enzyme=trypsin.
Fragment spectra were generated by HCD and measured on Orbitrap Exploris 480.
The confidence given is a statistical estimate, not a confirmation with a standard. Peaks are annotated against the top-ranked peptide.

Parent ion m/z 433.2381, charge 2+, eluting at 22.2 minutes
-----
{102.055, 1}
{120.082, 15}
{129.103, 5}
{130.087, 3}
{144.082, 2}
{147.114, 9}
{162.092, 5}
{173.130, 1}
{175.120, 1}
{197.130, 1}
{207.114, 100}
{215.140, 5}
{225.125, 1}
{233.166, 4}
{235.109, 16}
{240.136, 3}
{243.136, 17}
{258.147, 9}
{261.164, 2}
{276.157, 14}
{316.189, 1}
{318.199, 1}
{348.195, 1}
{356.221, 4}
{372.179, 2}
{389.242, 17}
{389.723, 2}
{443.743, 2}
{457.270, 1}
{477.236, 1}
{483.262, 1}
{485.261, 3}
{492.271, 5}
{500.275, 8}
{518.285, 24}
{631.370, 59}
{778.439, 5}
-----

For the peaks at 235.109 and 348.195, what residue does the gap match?
The step is 113.086; leucine or isoleucine (L/I) has residue mass 113.084 and matches it.

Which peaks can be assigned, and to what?
imm E 102.055; imm F 120.082; y1-H2O 129.103; y1-NH3 130.087; y1 147.114; a2 207.114; int. IE-CO 215.140; int. IE-H2O 225.125; int. FI-CO 233.166; b2 235.109; int. IE 243.136; y2-H2O 258.147; int. FI 261.164; y2 276.157; y5++ 316.189; b3 348.195; int. IEI 356.221; int. EIE 372.179; y3 389.242; y6++ 389.723; b4 477.236; int. IEIE 485.261; y4-H2O 500.275; y4 518.285; y5 631.370; y6 778.439

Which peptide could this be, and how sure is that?
SFIEIEK
Estimated probability: 0.99

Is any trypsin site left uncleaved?
Missed cleavages: none.